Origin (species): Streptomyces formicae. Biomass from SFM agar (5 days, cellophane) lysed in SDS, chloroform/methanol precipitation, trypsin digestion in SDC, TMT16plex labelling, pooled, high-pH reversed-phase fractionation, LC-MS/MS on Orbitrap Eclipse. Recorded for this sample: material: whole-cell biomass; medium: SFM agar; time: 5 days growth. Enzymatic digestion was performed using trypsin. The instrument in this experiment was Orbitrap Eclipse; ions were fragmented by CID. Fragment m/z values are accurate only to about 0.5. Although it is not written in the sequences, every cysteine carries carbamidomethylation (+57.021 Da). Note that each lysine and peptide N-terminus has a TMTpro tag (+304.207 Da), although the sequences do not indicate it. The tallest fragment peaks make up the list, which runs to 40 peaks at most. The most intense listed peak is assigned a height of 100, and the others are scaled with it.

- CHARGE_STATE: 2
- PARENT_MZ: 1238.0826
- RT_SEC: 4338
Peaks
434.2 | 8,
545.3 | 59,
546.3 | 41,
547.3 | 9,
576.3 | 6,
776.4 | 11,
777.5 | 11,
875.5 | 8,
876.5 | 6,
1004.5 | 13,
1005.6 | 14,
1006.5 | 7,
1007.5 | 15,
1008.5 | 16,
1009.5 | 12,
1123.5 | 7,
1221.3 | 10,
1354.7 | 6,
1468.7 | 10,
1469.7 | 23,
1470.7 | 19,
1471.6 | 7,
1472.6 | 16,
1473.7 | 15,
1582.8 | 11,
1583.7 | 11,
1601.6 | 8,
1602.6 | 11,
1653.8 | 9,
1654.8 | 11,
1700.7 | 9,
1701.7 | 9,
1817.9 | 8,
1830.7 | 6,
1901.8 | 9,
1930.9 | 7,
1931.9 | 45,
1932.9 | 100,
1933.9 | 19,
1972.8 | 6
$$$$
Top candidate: EAAAEVEGYEDLAYDPSGER
Certainty: strong, 90%
Theoretical neutral mass: 2474.1410 Da; Error: +3.9 ppm; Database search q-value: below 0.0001; From protein: Uncharacterized protein (KY5_6409c, A0A291QIS1); Location: 98-117; Precursor neutral mass: 2474.151 Da
Ions assigned: b1+ at 434.2, y5+ at 545.3, b3+ at 576.3, b5+ at 776.4, b6+ at 875.5, b7+ at 1004.5, y9+ at 1007.5, b11+ at 1468.7, y14-H2O+ at 1582.8, b15+ at 1930.9